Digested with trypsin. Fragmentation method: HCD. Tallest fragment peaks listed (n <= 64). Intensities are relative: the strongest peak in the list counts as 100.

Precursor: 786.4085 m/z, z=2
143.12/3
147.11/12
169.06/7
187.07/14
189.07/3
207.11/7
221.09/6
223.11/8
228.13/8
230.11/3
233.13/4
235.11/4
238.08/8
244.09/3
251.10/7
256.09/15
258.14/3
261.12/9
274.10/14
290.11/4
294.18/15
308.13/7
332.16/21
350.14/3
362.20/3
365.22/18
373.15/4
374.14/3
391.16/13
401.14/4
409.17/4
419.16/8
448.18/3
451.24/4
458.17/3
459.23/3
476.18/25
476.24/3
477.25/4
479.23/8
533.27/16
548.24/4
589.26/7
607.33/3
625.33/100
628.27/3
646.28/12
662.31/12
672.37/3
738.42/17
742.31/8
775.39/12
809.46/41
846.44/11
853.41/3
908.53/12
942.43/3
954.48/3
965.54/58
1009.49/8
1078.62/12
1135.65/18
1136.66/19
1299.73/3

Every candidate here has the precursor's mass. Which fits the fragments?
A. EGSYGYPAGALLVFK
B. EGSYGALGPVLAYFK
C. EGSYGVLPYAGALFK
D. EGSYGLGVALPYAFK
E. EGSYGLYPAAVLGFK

EGSYGLGVALPYAFK, labeled D. How many b and y ions match? 6 for A, 6 for B, 6 for C, 12 for D and 7 for E.

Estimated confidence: 99%
Peaks accounted for:
- 625.33: y5
- 965.54: y9
- 809.46: y7
- 476.18: b5-H2O
- 332.16: int. PYA
- 1136.66: y11 isotope
- 365.22: y3
- 1135.65: y11
- 738.42: y6
- 256.09: b3-H2O
- 294.18: y2
- 274.10: b3
- 187.07: b2
- 1078.62: y10
- 646.28: b7-H2O
- 908.53: y8
- 147.11: y1
- 261.12: int. PY
- 419.16: b4-H2O
- 479.23: int. PYAF
- 223.11: int. SY-CO
- 228.13: int. GLG
- 589.26: b6-H2O
- 308.13: int. GSY
- 169.06: b2-H2O
- 207.11: int. YA-CO
- 251.10: int. SY
- 221.09: int. YG
- 233.13: int. PY-CO
- 290.11: int. GSY-H2O
- 235.11: int. YA
Probable second peptide in the scan: TQADYYFAMGEAYALEGNSQK (3+), giving b2 230.11, y3 362.20, y4 476.24, y5 533.27, y6 662.31, y7 775.39, y9 1009.49